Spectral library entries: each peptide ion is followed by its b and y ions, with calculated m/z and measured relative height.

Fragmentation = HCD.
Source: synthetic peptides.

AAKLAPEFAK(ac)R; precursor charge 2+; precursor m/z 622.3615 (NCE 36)
143.081;3.00 b2
175.119;11.00 y1
271.176;8.00 b3
345.224;1.00 y2
384.261;27.00 b4
395.216;3.00 y6++
416.262;2.00 y3
455.298;14.00 b5
551.324;3.00 y9++
563.330;13.00 y4
692.373;4.00 y5
789.425;100.00 y6
860.462;60.99 y7
973.547;37.01 y8
1101.641;2.00 y9

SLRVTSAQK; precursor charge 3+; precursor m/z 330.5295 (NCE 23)
147.113;28.00 y1
179.116;10.00 b3++
201.123;15.00 b2
217.124;6.00 y4++
275.171;11.00 y2
279.174;10.00 b5++
346.208;22.00 y3
357.224;38.99 b3
395.233;100.00 y7++
433.241;71.00 y4
451.775;54.98 y8++
456.293;23.00 b4
534.288;22.00 y5
557.341;11.00 b5
715.410;5.00 b7

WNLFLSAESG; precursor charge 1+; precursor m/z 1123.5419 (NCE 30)
163.071;2.00 y2
292.114;5.00 y3
301.130;100.00 b2
414.214;81.98 b3
450.183;4.00 y5
561.282;26.00 b4
563.267;7.00 y6
674.366;14.00 b5
761.398;5.00 b6
832.435;4.00 b7
961.478;3.00 b8

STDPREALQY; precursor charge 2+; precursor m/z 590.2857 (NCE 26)
182.081;50.00 y1
189.087;27.00 b2
304.114;15.00 b3
310.140;26.00 y2
379.177;6.00 b7++
423.224;3.00 y3
435.719;17.00 b8++
438.732;5.00 y7++
496.246;2.00 y8++
499.749;48.00 b9++
546.770;1.00 y9++
557.268;3.00 b5
686.310;4.00 b6
757.348;27.00 b7
779.405;1.00 y6
870.432;100.00 b8
876.457;46.00 y7
991.484;20.00 y8
998.490;54.98 b9

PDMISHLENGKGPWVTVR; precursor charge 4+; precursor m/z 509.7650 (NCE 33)
175.119;29.00 y1
213.087;30.00 b2
274.187;8.00 y2
341.155;32.01 b6++
344.127;17.00 b3
375.235;50.00 y3
379.221;35.01 y6++
407.732;10.00 y7++
457.212;4.00 b4
462.218;3.00 b8++
471.780;8.00 y8++
474.303;52.98 y4
498.272;16.00 y13+++
500.290;13.00 y9++
527.283;21.00 y14+++
544.244;4.00 b5
557.312;22.00 y10++
564.978;9.00 y15+++
608.658;22.00 y16+++
621.833;28.00 y11++
647.000;38.99 y17+++
660.383;45.00 y5
678.375;34.01 y12++
681.302;11.00 b6
746.905;18.01 y13++
757.436;37.99 y6
790.421;39.99 y14++
814.457;100.00 y7
846.963;12.00 y15++
942.552;4.00 y8
999.573;8.00 y9
1113.616;3.00 y10
1242.659;9.00 y11

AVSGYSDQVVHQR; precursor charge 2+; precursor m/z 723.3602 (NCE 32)
171.113;48.00 b2
175.119;18.99 y1
258.145;9.00 b3
303.178;38.99 y2
315.166;10.00 b4
383.720;2.00 y6++
440.236;91.99 y3
441.233;17.00 y7++
478.230;6.00 b5
484.749;18.99 y8++
539.305;66.99 y4
565.262;3.00 b6
566.281;17.00 y9++
594.791;26.00 y10++
638.307;72.02 y11++
680.289;4.00 b7
687.842;9.00 y12++
766.432;46.00 y6
808.347;7.00 b8
881.459;37.99 y7
907.416;6.00 b9
968.491;100.00 y8
1006.484;2.00 b10
1131.554;23.00 y9
1143.543;4.00 b11
1188.576;30.00 y10
1271.601;2.00 b12
1275.608;75.98 y11

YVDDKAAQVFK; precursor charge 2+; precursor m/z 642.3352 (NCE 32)
147.113;60.99 y1
263.139;64.99 b2
294.181;89.01 y2
378.166;21.00 b3
393.250;20.00 y3
396.242;14.00 y7++
446.214;8.00 b8++
453.756;29.00 y8++
493.193;15.00 b4
495.748;3.00 b9++
511.269;74.02 y9++
521.308;16.00 y4
560.803;54.98 y10++
592.345;36.01 y5
621.288;7.00 b5
663.382;66.02 y6
692.325;13.00 b6
763.362;10.00 b7
791.477;30.00 y7
891.421;20.00 b8
906.504;25.00 y8
990.489;17.00 b9
1021.531;100.00 y9
1120.600;8.00 y10
1137.557;4.00 b10